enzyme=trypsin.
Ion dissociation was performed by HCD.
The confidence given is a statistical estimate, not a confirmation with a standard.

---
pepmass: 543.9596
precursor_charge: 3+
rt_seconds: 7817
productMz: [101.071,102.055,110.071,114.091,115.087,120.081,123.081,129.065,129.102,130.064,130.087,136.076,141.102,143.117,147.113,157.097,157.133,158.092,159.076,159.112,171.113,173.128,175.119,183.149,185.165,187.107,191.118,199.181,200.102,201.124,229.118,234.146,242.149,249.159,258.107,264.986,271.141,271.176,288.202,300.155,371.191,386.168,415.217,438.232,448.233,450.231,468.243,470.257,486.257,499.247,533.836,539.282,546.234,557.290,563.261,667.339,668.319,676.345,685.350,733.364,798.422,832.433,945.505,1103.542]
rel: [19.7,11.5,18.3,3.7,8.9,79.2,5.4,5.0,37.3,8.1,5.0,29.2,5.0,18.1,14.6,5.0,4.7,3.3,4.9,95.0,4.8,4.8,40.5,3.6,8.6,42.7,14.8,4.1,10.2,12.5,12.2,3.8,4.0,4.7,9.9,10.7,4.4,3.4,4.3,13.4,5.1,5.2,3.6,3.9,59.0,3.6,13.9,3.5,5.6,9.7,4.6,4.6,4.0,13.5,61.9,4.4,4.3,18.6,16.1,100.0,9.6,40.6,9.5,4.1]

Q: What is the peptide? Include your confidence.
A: SVLDAAQIVGLN[Deamidated]C[Carbamidomethyl]LR
Est. probability: 99%

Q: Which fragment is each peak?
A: imm(Q) 101.071; int(VG-CO) 129.102; int(GL-CO) 143.117; int(VG) 157.097; y1-NH3 158.092; a2 159.112; int(GL) 171.113; y1 175.119; b2 187.107; int(AQ) 200.102; int(LD-CO) 201.124; int(LD) 229.118; int(QI) 242.149; int(DAA) 258.107; int(AAQ) 271.141; y2-NH3 271.176; y2 288.202; int(LDA) 300.155; int(LDAA) 371.191; int(DAAQ) 386.168; b4 415.217; y3 448.233; b5-H2O 468.243; b5 486.257; b6-H2O 539.282; y4-NH3 546.234; b6 557.290; y4 563.261; b7-H2O 667.339; b7-NH3 668.319; y5 676.345; b7 685.350; y6 733.364; y7 832.433; y8 945.505

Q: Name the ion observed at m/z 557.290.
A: Assignment for m/z 557.290: b6, i.e. the first 6 residues (SVLDAA), charge 1+.